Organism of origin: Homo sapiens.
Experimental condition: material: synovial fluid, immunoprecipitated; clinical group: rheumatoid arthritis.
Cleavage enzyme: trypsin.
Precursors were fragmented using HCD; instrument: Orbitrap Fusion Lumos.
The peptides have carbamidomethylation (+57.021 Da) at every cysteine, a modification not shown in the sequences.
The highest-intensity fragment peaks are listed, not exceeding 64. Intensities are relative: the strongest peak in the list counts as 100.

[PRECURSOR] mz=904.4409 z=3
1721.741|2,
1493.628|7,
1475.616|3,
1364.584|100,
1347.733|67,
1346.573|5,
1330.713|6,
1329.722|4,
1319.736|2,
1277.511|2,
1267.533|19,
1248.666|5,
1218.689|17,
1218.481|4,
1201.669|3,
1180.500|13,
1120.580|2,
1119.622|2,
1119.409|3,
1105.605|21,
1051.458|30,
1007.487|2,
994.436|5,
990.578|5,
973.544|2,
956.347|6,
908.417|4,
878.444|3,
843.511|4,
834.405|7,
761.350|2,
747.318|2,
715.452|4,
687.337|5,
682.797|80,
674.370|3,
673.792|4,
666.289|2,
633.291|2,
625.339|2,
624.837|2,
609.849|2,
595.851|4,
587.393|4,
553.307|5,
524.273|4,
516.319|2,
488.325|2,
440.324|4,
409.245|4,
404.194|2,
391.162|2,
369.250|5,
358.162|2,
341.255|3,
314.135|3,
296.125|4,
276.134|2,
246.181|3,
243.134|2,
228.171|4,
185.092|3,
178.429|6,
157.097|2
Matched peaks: 246.181 y2 +VK, 409.245 y3 +Y, 524.273 y4 +D, 687.337 y5 +Y, 834.405 y6 +F, 994.436 y7 +C, 1051.458 y8 +G, 1180.500 y9 +E, 1267.533 y10 +S, 1364.584 y11 +P, 682.797 y11^2, 1493.628 y12 +E, 747.318 y12^2, 1721.741 y14 +DL, 228.171 b2 +VK, 341.255 b3 +L, 440.324 b4 +V, 587.393 b5 +F, 715.452 b6 +Q, 843.511 b7 +Q, 990.578 b8 +F, 1105.605 b9 +D, 553.307 b9^2, 1218.689 b10 +L, 609.849 b10^2, 1347.733 b11 +E, 674.370 b11^2, 1346.573 y11-H2O, 673.792 y11-H2O^2, 1475.616 y12-H2O, 973.544 b8-NH3, 1201.669 b10-NH3, 1329.722 b11-H2O, 1330.713 b11-NH3, 1319.736 a11, 157.097 int PS-CO, 185.092 int PS, 243.134 int LE, 276.134 int FQ, 296.125 int EPS-H2O, 314.135 int EPS, 358.162 int DLE, 391.162 int QFD, 404.194 int FQQ, 488.325 int KLVF
Proposed peptide: VKLVFQQFDLEPSEGCFYDYVK [0.99]
Theoretical neutral mass: 2710.2989 Da; Matched intensity: 89%; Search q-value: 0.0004; Source protein: Complement C1r subcomponent (C1R, P00736); Location: 56-77; Stretches of unproven order: V1-K2, V21-K22